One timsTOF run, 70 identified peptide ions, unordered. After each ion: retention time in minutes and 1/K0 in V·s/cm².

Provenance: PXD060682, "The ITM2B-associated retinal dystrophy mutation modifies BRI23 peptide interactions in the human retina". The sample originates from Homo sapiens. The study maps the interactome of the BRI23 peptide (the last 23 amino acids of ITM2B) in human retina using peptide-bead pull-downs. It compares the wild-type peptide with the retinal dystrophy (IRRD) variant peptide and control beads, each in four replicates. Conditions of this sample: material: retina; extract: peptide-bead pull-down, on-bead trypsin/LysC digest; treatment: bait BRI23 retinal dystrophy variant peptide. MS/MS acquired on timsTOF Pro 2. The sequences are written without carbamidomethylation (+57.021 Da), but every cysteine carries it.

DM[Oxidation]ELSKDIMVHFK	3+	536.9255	32.6	0.810
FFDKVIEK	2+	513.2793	17.9	0.862
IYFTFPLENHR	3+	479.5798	35.1	0.808
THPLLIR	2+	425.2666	13.6	0.814
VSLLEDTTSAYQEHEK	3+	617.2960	23.3	0.882
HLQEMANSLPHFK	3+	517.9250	22.0	0.846
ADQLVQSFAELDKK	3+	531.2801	30.6	0.820
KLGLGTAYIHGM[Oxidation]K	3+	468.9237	19.9	0.802
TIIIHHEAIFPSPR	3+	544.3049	23.1	0.907
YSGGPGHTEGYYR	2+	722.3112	9.6	0.990
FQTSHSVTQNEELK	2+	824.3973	11.0	1.082
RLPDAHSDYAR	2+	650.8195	8.3	0.958
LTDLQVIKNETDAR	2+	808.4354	22.9	1.113
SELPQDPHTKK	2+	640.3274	6.2	0.937
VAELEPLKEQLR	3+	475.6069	22.7	0.811
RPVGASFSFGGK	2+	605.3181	18.7	0.932
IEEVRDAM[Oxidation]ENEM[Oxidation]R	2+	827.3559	18.2	1.096
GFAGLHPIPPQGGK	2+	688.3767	20.5	1.010
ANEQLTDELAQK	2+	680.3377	17.7	0.970
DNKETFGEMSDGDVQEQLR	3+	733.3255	23.6	0.907
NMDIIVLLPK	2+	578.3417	40.4	0.938
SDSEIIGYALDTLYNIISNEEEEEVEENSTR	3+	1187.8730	42.6	1.162
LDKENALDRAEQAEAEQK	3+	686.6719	15.6	0.891
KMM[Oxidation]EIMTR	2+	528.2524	14.6	0.852
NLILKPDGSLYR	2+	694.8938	24.9	1.027
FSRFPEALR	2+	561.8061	20.3	0.911
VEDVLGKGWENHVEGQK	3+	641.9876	20.6	0.915
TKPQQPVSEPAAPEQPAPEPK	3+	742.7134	12.6	0.998
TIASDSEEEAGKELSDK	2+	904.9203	16.3	1.159
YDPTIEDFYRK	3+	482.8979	25.9	0.800
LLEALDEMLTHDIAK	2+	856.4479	41.5	1.169
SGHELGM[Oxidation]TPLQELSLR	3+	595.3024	33.6	0.836
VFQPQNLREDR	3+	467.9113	14.8	0.789
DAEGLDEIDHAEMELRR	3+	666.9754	30.2	0.931
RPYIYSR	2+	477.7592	9.6	0.840
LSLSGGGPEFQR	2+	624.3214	22.5	0.930
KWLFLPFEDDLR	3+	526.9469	41.8	0.814
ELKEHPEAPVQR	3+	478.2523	7.9	0.845
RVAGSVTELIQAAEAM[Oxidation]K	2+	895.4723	39.3	1.156
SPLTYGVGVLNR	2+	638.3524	29.7	0.971
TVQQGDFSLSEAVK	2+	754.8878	25.4	1.048
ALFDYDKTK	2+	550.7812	17.1	0.908
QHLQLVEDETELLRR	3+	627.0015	29.0	0.915
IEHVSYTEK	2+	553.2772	8.4	0.876
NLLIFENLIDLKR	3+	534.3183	42.3	0.821
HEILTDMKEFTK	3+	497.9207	22.4	0.823
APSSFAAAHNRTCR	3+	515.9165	11.3	0.798
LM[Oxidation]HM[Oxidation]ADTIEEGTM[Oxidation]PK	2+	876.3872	23.4	1.119
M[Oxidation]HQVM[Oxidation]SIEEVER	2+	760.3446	20.0	1.015
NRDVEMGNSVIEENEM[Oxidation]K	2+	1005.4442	18.9	1.156
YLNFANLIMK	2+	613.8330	41.2	0.925
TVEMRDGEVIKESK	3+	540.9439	10.3	0.834
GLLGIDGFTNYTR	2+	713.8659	35.9	1.016
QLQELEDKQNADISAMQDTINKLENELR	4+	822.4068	42.2	1.034
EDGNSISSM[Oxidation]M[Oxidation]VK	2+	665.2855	21.8	0.944
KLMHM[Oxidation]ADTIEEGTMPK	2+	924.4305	19.7	1.153
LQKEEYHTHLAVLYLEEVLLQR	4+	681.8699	42.1	0.961
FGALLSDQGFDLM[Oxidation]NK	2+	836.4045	37.9	1.106
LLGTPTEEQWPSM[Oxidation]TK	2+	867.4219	30.4	1.091
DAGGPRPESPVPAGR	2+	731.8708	11.1	0.990
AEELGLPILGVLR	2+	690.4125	42.4	1.000
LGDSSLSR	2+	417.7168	8.6	0.768
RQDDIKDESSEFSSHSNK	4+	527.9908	9.6	0.854
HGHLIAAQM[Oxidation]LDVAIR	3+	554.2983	31.5	0.864
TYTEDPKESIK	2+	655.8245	9.2	0.966
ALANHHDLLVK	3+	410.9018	11.2	0.753
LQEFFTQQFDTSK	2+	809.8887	31.6	1.080
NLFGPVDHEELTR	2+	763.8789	25.2	1.051
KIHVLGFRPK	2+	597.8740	13.0	0.936
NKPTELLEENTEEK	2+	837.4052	14.9	1.060